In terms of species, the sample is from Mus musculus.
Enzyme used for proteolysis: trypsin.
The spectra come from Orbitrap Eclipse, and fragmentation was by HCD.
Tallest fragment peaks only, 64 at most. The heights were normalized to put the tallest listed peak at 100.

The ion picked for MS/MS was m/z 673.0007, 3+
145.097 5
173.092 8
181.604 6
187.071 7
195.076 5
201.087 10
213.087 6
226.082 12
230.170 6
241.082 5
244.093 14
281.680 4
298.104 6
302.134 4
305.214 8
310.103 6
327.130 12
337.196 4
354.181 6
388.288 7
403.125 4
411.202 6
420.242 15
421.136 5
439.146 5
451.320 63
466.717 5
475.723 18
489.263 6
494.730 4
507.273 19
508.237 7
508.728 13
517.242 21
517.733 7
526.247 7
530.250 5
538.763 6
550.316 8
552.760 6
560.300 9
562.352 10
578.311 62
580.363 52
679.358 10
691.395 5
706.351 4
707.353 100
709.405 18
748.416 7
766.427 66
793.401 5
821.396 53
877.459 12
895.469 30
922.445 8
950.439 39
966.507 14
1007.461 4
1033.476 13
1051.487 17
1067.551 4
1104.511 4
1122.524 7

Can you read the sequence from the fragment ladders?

In neutral form, the 3+ precursor at m/z 673.0007 has a mass of 2015.980 Da.

With water plus a proton (19.018) as the starting point, the y ladder from the C-terminus reads:
y1 451.320: +432.302 = K(+304.21)
y2 580.363: +129.043 = E
y3 709.405: +129.042 = E
y4 766.427: +57.022 = G
y5 895.469: +129.042 = E
y6 966.507: +71.038 = A
y7 1067.551: +101.044 = T
The whole peptide (MH+) lies 949.44 above the last y ion, matching a gap that this step does not resolve

With a proton (1.007) as the starting point, the b ladder from the N-terminus reads:
b1 420.242: +419.235 = D with the terminal +304.21
b2 507.273: +87.031 = S
b3 578.311: +71.038 = A
b4 707.353: +129.042 = E
b5 821.396: +114.043 = N
b6 950.439: +129.043 = E
b7 1051.487: +101.048 = T
b8 1122.524: +71.037 = A

With a calculated mass of 2015.978 Da, [+304.2071]-DSAENETAEGEEK[+304.2071] is the matched peptide.

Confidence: secure
Matched peaks: 707.353 b4, 766.427 y4, 451.320 y1, 578.311 b3, 821.396 b5, 580.363 y2, 950.439 b6, 895.469 y5, 507.273 b2, 709.405 y3, 1051.487 b7, 420.242 b1, 244.093 internal EN, 966.507 y6, 1033.476 b7-H2O, 226.082 internal EN-H2O, 877.459 y5-H2O, 562.352 y2-H2O, 201.087 internal AE, 679.358 a4, 560.300 b3-H2O, 550.316 a3, 173.092 internal TA, 922.445 a6, 305.214 tag ion, 187.071 internal EG, 1122.524 b8, 748.416 y4-H2O, 489.263 b2-H2O, 691.395 y3-H2O, 793.401 a5, 145.097 internal TA-CO, 1067.551 y7, 1104.511 b8-H2O, 281.680 y2-H2O^2, 302.134 internal ETA